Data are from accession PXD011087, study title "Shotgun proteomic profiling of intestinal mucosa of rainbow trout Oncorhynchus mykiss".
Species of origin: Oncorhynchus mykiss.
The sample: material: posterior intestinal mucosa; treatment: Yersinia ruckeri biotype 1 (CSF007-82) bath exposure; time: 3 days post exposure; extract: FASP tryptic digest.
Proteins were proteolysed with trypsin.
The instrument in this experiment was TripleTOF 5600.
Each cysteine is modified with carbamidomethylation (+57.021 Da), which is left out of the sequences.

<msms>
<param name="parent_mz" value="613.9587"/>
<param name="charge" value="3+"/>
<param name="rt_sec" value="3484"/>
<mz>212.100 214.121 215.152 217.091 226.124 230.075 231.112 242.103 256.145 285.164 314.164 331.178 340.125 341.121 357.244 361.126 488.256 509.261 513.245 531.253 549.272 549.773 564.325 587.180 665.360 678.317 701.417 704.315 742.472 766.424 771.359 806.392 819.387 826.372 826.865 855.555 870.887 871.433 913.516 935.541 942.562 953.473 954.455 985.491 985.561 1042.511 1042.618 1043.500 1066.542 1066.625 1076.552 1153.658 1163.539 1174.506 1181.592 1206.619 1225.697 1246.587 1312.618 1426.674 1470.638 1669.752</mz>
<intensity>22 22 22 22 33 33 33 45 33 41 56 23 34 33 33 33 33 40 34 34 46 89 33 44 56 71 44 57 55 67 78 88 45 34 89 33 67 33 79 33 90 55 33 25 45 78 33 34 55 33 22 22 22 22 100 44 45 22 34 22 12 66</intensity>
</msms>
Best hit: VAQDNMDLFKESWEK
ID confidence: 99%
Modifications: none
Formula: C81H122N20O27S
Calculated monoisotopic mass: 1838.8509 Da
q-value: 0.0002
Protein: Catenin alpha-1 (LOC110504468, A0A8K9WZ54)
Order taken from the database: S12-K15
Fragment ions:
  531.25 y4-H2O
  549.27 y4
  678.32 y5
  771.36 y12^2
  806.39 y6
  826.37 y13-H2O^2
  826.87 y13-NH3^2
  870.89 y14^2
  953.47 y7
  1066.54 y8
  1181.59 y9
  1312.62 y10
  1426.67 y11
  1669.75 y13